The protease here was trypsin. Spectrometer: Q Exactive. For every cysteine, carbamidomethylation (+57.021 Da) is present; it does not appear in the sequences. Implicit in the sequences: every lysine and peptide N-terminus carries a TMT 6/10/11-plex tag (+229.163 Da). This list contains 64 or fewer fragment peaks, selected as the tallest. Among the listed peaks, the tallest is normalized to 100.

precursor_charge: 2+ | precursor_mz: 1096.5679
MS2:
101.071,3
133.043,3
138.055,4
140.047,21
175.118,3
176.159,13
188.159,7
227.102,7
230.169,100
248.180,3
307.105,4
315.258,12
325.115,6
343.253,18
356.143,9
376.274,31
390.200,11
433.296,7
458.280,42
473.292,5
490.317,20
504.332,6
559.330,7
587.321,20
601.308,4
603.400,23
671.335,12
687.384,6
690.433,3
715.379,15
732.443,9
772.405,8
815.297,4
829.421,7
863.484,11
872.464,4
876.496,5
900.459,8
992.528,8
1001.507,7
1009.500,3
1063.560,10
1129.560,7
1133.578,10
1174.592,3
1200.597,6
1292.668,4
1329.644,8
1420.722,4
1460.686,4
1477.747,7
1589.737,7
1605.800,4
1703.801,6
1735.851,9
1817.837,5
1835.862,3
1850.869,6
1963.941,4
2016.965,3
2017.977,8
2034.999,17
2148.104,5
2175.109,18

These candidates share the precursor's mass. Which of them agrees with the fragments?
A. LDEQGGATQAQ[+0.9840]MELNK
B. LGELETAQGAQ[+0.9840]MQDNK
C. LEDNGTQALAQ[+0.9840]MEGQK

A, LDEQGGATQAQ[+0.9840]MELNK. Count of matched b and y ions: 24 for A, 3 for B and 5 for C.

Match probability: 0.99
Peak annotations: Q immonium at 101.071, tag ion at 230.169, a1 at 315.258, b1 at 343.253, y1 at 376.274, b2 at 458.280, y2-NH3 at 473.292, y2 at 490.317, a3 at 559.330, b3 at 587.321, y3 at 603.400, a4 at 687.384, b4 at 715.379, y4 at 732.443, b5 at 772.405, b6 at 829.421, y5 at 863.484, a7 at 872.464, b7 at 900.459, y6 at 992.528, b8 at 1001.507, y7 at 1063.560, b9 at 1129.560, y8-NH3 at 1174.592, b10 at 1200.597, y9 at 1292.668, b11 at 1329.644, y11 at 1420.722, b12 at 1460.686, y12 at 1477.747, b13 at 1589.737, y13 at 1605.800